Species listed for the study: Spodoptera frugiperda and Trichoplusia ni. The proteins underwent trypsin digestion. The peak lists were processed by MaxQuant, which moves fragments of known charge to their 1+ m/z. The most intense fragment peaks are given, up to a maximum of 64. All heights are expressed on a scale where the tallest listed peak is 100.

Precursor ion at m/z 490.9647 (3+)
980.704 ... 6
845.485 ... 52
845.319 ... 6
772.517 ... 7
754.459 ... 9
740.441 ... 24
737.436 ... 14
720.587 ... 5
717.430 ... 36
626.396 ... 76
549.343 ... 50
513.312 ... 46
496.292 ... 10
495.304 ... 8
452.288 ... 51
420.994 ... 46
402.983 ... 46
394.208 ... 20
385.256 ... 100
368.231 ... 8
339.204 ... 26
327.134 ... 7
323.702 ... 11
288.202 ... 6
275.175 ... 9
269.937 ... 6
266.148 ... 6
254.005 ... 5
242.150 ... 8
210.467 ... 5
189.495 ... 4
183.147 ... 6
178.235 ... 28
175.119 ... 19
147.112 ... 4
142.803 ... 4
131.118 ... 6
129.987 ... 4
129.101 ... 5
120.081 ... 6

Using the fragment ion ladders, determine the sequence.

Taking the precursor at m/z 490.9647 with its charge of 3+, we get a neutral mass of 1469.872 Da.

Reading from the C-terminal end, the y series starts at water plus a proton (19.018):
y1 175.119: +156.101 = R
y2 288.202: +113.083 = L/I
y3 385.256: +97.054 = P
y4 513.312: +128.056 = Q
y5 626.396: +113.084 = L/I
y6 754.459: +128.063 = Q
Delta mass, final y ion to intact peptide (MH+): 716.42 = a stretch of undetermined residues

b series (read from the N-terminus; start 1.007, a proton):
b(n) 339.204: +338.197 = a stretch of undetermined residues
b(n) 452.288: +113.084 = L/I
b(n) 549.343: +97.055 = P
b(n) 717.430: +168.087 = possibly A + P
b(n) 845.485: +128.055 = Q

Result: <gap 338.197>LP<gap 168.087>QLQPLR, incomplete where a mass is shown. Each L may be isoleucine.

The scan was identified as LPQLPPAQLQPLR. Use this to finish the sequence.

338.197 Da is LPQ, whose residues add up to 338.195.
168.087 Da is PA, whose residues add up to 168.090.
Calculated mass 1469.872 Da; observed 1469.872 Da.

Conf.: high, 99%
Fragment ions: 175.119 (y1); 288.202 (y2); 385.256 (y3); 513.312 (y4); 626.396 (y5); 754.459 (y6); 339.204 (b3); 452.288 (b4); 549.343 (b5); 717.430 (b7); 845.485 (b8); 368.231 (y3-NH3); 495.304 (y4-H2O); 496.292 (y4-NH3); 737.436 (y6-NH3); 183.147 (a2); 242.150 (internal QL); 266.148 (internal PPA); 394.208 (internal PPAQ)